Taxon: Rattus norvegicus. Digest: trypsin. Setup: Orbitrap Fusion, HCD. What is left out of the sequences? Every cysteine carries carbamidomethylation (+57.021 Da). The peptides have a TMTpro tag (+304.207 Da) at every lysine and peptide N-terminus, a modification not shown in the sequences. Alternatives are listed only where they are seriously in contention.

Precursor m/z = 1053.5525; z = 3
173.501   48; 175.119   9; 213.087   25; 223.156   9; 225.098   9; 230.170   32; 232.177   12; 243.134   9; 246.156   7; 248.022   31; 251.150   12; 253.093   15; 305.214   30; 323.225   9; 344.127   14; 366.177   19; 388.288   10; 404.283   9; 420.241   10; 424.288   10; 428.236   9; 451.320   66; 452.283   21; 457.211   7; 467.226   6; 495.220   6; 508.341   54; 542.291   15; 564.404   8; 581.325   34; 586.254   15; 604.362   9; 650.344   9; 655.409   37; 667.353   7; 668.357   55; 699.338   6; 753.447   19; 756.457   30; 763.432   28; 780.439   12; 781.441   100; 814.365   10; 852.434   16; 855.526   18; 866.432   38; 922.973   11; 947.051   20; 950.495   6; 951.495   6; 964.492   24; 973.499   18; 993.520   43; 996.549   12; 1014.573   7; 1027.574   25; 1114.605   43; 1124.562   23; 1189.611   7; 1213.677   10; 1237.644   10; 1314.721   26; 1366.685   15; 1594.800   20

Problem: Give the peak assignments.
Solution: [(451.320, "y1"), (508.341, "y2"), (655.409, "y3"), (756.457, "y4"), (855.526, "y5"), (1027.574, "y7"), (1114.605, "y8"), (1213.677, "y9"), (1314.721, "y10"), (1189.611, "y19(2+)"), (452.283, "b1"), (581.325, "b2"), (668.357, "b3"), (781.441, "b4"), (993.520, "b6"), (1124.562, "b7"), (1237.644, "b8"), (1366.685, "b9"), (1594.800, "b11"), (866.432, "b12(2+)"), (922.973, "b13(2+)"), (973.499, "b14(2+)"), (650.344, "b3-H2O"), (763.432, "b4-H2O"), (964.492, "b14-H2O(2+)"), (424.288, "a1"), (753.447, "a4"), (213.087, "internal PD"), (223.156, "internal HL-CO"), (225.098, "internal DH-CO"), (243.134, "internal LE"), (251.150, "internal HL"), (253.093, "internal DH"), (344.127, "internal PDM"), (366.177, "internal LDH"), (457.211, "internal IPDM"), (467.226, "internal DHLT"), (495.220, "internal ELDH"), (586.254, "internal PDMLE"), (699.338, "internal PDMLEL"), (305.214, "tag ion")]

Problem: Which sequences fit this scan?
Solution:
- FESIPDMLELDHLTVSGDVTFGK: 99%

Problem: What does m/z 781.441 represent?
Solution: The ion observed at m/z 781.441 is b4. It represents the first 4 residues (FESI), charge 1+.

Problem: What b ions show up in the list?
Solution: b1, b2, b3, b4, b6, b7, b8, b9, b11, b12, b13 and b14.

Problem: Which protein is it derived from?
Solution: UTP--glucose-1-phosphate uridylyltransferase (Ugp2, A0A9K3Y8H8), residues 446 to 468.

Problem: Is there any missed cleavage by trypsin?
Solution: Missed cleavages: none.